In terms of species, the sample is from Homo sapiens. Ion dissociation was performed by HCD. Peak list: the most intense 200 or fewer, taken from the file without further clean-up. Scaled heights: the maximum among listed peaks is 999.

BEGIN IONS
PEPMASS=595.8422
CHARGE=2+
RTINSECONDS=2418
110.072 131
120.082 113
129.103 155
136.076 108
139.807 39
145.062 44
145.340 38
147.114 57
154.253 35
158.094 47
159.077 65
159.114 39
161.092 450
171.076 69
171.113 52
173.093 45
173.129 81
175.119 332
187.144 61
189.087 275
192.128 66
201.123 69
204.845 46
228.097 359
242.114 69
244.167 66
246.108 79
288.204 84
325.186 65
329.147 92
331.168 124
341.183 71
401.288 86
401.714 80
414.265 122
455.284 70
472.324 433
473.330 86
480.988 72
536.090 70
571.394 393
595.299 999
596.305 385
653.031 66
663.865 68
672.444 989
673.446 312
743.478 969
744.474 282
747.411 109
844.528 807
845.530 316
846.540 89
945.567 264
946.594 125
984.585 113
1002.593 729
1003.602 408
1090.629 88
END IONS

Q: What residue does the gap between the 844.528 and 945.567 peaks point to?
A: The two peaks differ by 101.039; this matches threonine (T), residue mass 101.048.

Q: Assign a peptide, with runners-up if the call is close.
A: TSGTTATVALLR (prob. 99%)

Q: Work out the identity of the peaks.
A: {"145.062": "internal SG", "158.094": "y1-NH3", "159.077": "internal GT", "161.092": "a2", "171.076": "b2-H2O", "171.113": "internal VA", "173.093": "internal TA", "173.129": "internal TV-CO", "175.119": "y1", "189.087": "b2", "201.123": "internal TV", "228.097": "b3-H2O", "246.108": "b3", "288.204": "y2", "329.147": "b4-H2O", "401.288": "y3", "472.324": "y4", "473.330": "y4 M+1", "571.394": "y5", "672.444": "y6", "673.446": "y6 M+1", "743.478": "y7", "844.528": "y8", "845.530": "y8 M+1", "846.540": "y8 M+2", "945.567": "y9", "984.585": "y10-H2O", "1002.593": "y10", "1003.602": "y10 M+1"}

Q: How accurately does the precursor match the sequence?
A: With a calculated m/z of 595.8406, the error comes to +2.7 ppm.

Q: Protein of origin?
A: Protein phosphatase Mn(2+)-dependent 1K (PPM1K, Q8N3J5), residues 185 to 196.

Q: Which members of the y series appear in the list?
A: y1, y2, y3, y4, y5, y6, y7, y8, y9 and y10.